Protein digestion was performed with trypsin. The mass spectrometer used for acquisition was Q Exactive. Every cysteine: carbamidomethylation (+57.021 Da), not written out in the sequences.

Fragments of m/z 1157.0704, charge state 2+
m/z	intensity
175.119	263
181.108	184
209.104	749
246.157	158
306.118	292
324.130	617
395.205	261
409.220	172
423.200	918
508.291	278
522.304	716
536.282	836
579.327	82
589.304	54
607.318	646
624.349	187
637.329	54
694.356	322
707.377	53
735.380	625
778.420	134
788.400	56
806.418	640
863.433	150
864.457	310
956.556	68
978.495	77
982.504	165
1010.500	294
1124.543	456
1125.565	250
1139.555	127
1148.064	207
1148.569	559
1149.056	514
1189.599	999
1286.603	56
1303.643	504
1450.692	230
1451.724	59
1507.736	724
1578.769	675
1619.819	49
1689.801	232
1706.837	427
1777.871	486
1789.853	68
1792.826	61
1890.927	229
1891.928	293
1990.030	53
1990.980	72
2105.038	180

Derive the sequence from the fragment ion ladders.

From precursor m/z 1157.0704 and charge 2+, the neutral mass comes to 2312.126 Da.

y ions: C-terminus first, starting mass water plus a proton (19.018):
y1 175.119: +156.101 = R
y2 246.157: +71.038 = A
y3 409.220: +163.063 = Y
y4 522.304: +113.084 = L/I
y5 637.329: +115.025 = D
y6 694.356: +57.027 = G
y8 864.457: +170.101 = tentatively A + V, or G + L/I, order unknown
y9 978.495: +114.038 = N
y11 1189.599: +211.104 = tentatively N + P, order unknown
y12 1303.643: +114.044 = N
y13 1450.692: +147.049 = F
y 1578.769: +128.077 = tentatively K, or Q, or A + G, order unknown
y 1706.837: +128.068 = Q
y 1777.871: +71.034 = A
y 1990.030: +212.159 = tentatively L/I + V, order unknown
y 2105.038: +115.008 = D
The gap from the last y ion to the whole peptide (MH+) is 208.10, which corresponds to tentatively A + H, order unknown

b-ion ladder, read starting at the N-terminus, from a single proton (1.007):
b2 209.104: +208.097 = tentatively A + H, order unknown
b3 324.130: +115.026 = D
b4 423.200: +99.070 = V
b5 536.282: +113.082 = L/I
b6 607.318: +71.036 = A
b7 735.380: +128.062 = Q
b8 806.418: +71.038 = A
b9 863.433: +57.015 = G
b10 1010.500: +147.067 = F
b11 1124.543: +114.043 = N

These singly charged ions give only part of the sequence: [208.097 Da]DVLAQAGFN[211.104 Da]N[170.101 Da]GDLYAR. L is written for L/I.

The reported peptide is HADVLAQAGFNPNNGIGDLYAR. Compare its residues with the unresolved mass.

- HA: calculated 208.096, observed 208.097
- PN: calculated 211.096, observed 211.104
- GI: calculated 170.106, observed 170.101
The peptide's calculated mass is 2312.130 Da.

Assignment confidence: very strong, 99%
Labelled peaks:
- 175.119: y1
- 181.108: a2
- 209.104: b2
- 246.157: y2
- 306.118: b3-H2O
- 324.130: b3
- 395.205: a4
- 409.220: y3
- 423.200: b4
- 508.291: a5
- 522.304: y4
- 536.282: b5
- 579.327: a6
- 589.304: b6-H2O
- 607.318: b6
- 637.329: y5
- 694.356: y6
- 735.380: b7
- 778.420: a8
- 788.400: b8-H2O
- 806.418: b8
- 863.433: b9
- 864.457: y8
- 978.495: y9
- 1010.500: b10
- 1124.543: b11
- 1148.064: prec-H2O^2
- 1148.569: prec-NH3^2
- 1189.599: y11
- 1286.603: y12-NH3
- 1303.643: y12
- 1450.692: y13
- 1507.736: y14
- 1578.769: y15
- 1619.819: b16
- 1689.801: y16-NH3
- 1706.837: y16
- 1777.871: y17
- 1890.927: y18
- 1891.928: y18 M+1
- 1990.030: y19
- 2105.038: y20